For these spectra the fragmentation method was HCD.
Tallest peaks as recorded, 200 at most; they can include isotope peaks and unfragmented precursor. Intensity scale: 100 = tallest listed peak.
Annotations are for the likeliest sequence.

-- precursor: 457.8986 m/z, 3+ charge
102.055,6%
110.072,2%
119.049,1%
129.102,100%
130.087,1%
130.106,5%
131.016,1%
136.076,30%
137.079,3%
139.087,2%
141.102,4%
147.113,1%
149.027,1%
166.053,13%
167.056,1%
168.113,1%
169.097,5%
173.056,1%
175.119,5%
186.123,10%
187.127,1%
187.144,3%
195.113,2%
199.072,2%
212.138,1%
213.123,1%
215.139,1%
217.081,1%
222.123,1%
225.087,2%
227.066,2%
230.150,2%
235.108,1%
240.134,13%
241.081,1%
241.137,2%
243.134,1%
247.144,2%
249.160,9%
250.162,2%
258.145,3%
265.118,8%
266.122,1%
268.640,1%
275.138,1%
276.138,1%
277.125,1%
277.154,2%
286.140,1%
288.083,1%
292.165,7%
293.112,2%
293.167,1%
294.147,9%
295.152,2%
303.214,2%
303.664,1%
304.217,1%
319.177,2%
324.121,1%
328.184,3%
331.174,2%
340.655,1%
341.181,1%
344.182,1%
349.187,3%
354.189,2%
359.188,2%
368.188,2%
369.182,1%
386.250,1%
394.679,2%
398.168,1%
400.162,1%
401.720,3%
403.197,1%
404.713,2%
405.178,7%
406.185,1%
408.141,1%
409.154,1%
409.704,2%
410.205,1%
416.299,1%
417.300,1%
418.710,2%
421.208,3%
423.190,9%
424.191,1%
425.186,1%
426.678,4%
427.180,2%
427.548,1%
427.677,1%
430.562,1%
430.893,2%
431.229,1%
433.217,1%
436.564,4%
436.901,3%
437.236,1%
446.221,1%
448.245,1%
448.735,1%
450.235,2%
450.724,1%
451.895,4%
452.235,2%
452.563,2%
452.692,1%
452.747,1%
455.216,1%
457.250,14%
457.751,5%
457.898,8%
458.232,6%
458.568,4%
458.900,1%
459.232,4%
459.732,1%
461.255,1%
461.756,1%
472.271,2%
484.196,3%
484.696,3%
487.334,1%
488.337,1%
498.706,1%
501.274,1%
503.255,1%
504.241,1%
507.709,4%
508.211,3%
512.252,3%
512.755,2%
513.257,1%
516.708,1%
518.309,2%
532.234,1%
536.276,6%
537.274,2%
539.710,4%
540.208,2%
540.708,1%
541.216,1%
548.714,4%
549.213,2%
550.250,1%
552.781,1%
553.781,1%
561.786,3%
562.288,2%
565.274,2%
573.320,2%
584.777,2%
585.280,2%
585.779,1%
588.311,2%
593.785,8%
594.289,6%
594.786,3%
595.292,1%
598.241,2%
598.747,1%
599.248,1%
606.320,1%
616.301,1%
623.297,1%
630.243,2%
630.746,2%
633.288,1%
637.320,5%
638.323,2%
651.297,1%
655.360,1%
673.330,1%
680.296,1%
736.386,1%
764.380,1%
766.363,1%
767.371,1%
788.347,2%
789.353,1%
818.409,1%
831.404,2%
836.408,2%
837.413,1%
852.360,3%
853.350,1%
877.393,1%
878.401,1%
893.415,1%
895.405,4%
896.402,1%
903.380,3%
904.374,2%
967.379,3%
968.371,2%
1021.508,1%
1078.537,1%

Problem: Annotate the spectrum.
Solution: y1+ +M[Oxidation] at 166.053 | y2+ +K at 294.147 | y3+ +E at 423.190 | y4+ +I at 536.276 | y4++ at 268.640 | y5+ +T at 637.320 | y6+ +E at 766.363 | y7+ +E at 895.405 | y8++ +K at 512.252 | y9++ +Y at 593.785 | b2+ +GK at 186.123 | b3+ +Y at 349.187 | b5+ +KE at 606.320 | b5++ at 303.664 | b6++ +E at 368.188 | b7+ +T at 836.408 | b7++ at 418.710 | b9+ +IE at 1078.537 | y2-CH4SO+ at 230.150 | y2-H2O+ at 276.138 | y3-H2O+ at 405.178 | y5-CH4SO+ at 573.320 | y7-CH4SO+ at 831.404 | y7-H2O+ at 877.393 | y9-CH4SO++ at 561.786 | y9-H2O++ at 584.777 | b2-H2O+ at 168.113 | b2-NH3+ at 169.097 | b3-H2O+ at 331.174 | b5-H2O+ at 588.311 | b7-H2O+ at 818.409 | b7-H2O++ at 409.704 | p-CH4SO+++ at 436.564 | p-H2O+++ at 451.895 | p+++ at 457.898 | int ETI at 344.182 | int YKE-H2O at 403.197 | int YKE at 421.208 | int YKEE at 550.250 | immonium E at 102.055 | immonium Y at 136.076 | immonium Y isotope at 137.079 | y1+ isotope at 167.056 | b2+ isotope at 187.127 | y2+ isotope at 295.152 | y3-H2O+ isotope at 406.185 | b7-H2O++ isotope at 410.205 | y3+ isotope at 424.191 | p-CH4SO+++ isotope at 436.901 | p-CH4SO+++ 2nd isotope at 437.236 | p+++ isotope at 458.232 | p+++ 2nd isotope at 458.568 | p+++ 3rd isotope at 458.900 | y8++ isotope at 512.755 | y8++ 2nd isotope at 513.257 | y4+ isotope at 537.274 | y9-CH4SO++ isotope at 562.288 | y9-H2O++ isotope at 585.280 | y9-H2O++ 2nd isotope at 585.779 | y9++ isotope at 594.289 | y9++ 2nd isotope at 594.786 | y9++ 3rd isotope at 595.292 | y5+ isotope at 638.323 | y6+ isotope at 767.371 | b7+ isotope at 837.413 | y7-H2O+ isotope at 878.401 | y7+ isotope at 896.402

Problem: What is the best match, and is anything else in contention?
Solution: GKYKEETIEKM[Oxidation]
Confidence: near certain